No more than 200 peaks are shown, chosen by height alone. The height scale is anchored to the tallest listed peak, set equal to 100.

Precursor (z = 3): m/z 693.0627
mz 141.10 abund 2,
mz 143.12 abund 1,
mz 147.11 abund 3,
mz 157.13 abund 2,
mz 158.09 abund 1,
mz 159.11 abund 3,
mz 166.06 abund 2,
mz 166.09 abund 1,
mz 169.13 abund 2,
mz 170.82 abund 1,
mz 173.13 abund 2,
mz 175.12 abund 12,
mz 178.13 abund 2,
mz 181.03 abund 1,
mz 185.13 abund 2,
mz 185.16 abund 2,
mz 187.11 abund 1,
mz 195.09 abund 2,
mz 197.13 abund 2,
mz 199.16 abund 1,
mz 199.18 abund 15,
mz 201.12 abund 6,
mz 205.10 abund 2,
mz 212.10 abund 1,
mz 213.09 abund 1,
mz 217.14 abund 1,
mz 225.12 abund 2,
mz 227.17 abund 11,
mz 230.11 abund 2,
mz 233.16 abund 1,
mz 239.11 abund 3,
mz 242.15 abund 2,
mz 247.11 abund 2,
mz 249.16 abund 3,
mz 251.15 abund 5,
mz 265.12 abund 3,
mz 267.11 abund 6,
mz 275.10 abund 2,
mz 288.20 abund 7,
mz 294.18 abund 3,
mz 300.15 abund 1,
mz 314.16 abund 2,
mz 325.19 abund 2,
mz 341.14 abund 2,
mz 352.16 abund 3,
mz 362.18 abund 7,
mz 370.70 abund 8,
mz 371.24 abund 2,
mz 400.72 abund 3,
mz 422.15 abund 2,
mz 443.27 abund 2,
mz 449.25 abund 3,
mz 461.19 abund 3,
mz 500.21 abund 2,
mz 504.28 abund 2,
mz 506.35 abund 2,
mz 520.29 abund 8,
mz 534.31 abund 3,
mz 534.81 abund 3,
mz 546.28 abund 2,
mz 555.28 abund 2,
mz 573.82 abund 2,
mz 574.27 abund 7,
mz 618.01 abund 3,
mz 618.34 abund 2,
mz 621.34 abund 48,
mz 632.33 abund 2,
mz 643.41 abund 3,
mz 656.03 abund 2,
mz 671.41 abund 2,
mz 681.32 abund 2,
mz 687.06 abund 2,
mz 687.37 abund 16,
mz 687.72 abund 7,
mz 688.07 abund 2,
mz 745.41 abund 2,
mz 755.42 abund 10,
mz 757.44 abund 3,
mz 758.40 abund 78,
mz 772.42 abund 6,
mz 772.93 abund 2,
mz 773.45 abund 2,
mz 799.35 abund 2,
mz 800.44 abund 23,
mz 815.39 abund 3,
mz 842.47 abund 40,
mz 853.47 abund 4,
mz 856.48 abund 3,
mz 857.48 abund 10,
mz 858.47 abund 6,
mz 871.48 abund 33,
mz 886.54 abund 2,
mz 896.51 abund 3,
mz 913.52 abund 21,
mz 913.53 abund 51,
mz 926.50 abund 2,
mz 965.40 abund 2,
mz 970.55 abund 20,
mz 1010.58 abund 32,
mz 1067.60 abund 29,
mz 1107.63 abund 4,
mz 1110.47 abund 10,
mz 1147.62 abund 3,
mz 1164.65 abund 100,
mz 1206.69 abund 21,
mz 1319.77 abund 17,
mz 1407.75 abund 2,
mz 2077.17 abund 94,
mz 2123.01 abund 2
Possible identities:
* LLIGHHELPPVLHTTMLR (prob. 0.99)
Mods: none
Calculated monoisotopic mass: 2076.1666 Da
Precursor error: -0.2 ppm
Share of listed intensity explained: 71%
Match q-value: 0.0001
Protein match: Serine/threonine-protein kinase/endoribonuclease IRE2 (ERN2, Q76MJ5)
Position in protein: 358-375
Organism: Homo sapiens
Specificity: one end was not made by the enzyme
Interpreted peaks: 158.09 y1-NH3, 169.13 PV-CO internal, 175.12 y1, 195.09 GH internal, 197.13 PV internal, 199.18 a2, 227.17 b2, 239.11 HT internal, 251.15 LH internal, 267.11 HE internal, 288.20 y2, 294.18 PPV internal, 370.70 y6-H2O++, 400.72 b7++, 461.19 GHHE internal, 520.29 y4, 573.82 y10-H2O++, 621.34 y5, 687.06 precursor-H2O+++, 758.40 y6, 772.42 y13++, 772.93 y13++ 13C, 800.44 b7, 853.47 y7-H2O, 871.48 y7, 913.53 b8, 970.55 y8, 1010.58 b9, 1067.60 y9, 1107.63 b10, 1147.62 y10-NH3, 1164.65 y10, 1206.69 b11, 1319.77 b12, 2077.17 precursor

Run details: The specimen is from Homo sapiens. Sample conditions: strain: LS174T; material: colon epithelial cell line. Protein cleavage by trypsin. These spectra were measured on Q Exactive. Fragments with a clear isotope pattern were recalculated as singly charged ions.